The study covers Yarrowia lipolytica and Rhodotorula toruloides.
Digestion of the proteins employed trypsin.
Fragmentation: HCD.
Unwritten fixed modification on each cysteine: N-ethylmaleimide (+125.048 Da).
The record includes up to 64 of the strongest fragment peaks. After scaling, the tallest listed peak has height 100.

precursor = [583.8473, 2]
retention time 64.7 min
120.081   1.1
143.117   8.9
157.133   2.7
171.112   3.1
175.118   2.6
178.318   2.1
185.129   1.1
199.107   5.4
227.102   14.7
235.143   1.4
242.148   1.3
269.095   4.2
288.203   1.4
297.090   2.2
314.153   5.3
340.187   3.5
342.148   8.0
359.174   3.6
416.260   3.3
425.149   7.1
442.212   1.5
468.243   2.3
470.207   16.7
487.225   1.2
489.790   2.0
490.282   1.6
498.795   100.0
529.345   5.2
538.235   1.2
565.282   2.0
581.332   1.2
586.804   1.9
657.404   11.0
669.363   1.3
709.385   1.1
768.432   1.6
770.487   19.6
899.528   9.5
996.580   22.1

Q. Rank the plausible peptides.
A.
- AVPEIQLQLR (0.99)

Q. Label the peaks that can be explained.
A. 175.118 is y1, 288.203 is y2, 416.260 is y3, 529.345 is y4, 657.404 is y5, 770.487 is y6, 899.528 is y7, 996.580 is y8, 498.795 is y8++, 171.112 is b2, 489.790 is y8-H2O++, 490.282 is y8-NH3++, 143.117 is a2, 199.107 is int(PE-CO), 227.102 is int(PE), 242.148 is int(IQ), 340.187 is int(PEI), 468.243 is int(PEIQ), 581.332 is int(PEIQL), 709.385 is int(PEIQLQ)

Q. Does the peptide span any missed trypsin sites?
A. No, none.